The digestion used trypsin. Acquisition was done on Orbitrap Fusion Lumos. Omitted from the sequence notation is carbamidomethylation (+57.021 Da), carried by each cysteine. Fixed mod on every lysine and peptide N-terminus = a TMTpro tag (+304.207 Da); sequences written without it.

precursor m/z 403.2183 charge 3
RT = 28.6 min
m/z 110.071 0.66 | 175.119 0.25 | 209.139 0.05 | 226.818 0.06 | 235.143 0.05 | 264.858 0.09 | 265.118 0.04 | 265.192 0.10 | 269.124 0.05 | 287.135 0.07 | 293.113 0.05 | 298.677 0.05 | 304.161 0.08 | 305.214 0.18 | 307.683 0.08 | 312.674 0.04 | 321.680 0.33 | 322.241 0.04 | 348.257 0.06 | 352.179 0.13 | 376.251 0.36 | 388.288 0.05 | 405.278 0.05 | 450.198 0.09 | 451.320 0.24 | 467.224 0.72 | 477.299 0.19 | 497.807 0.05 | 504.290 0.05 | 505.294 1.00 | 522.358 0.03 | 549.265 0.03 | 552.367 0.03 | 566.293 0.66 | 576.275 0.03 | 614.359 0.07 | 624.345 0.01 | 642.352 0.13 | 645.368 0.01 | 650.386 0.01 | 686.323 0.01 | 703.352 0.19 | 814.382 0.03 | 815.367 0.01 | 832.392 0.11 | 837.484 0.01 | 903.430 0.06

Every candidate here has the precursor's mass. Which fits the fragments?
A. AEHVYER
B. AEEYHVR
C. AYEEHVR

A (AEHVYER). Looking at matched b and y ions, we get 11 for A, 6 for B and 3 for C.

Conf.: 99%
Fragment ions: b2 at 505.294, y3 at 467.224, H immonium at 110.071, y4 at 566.293, b1 at 376.251, b3++ at 321.680, y1 at 175.119, a2 at 477.299, y5 at 703.352, intact tag at 305.214, y5++ at 352.179, b3 at 642.352, y6 at 832.392, y3-NH3 at 450.198, y2 at 304.161, a3 at 614.359, y2-NH3 at 287.135, a1 at 348.257, internal YE at 293.113, internal YE-CO at 265.118, b3-H2O++ at 312.674, y6-H2O at 814.382, y4-NH3 at 549.265, y5-NH3 at 686.323, b3-H2O at 624.345, y6-NH3 at 815.367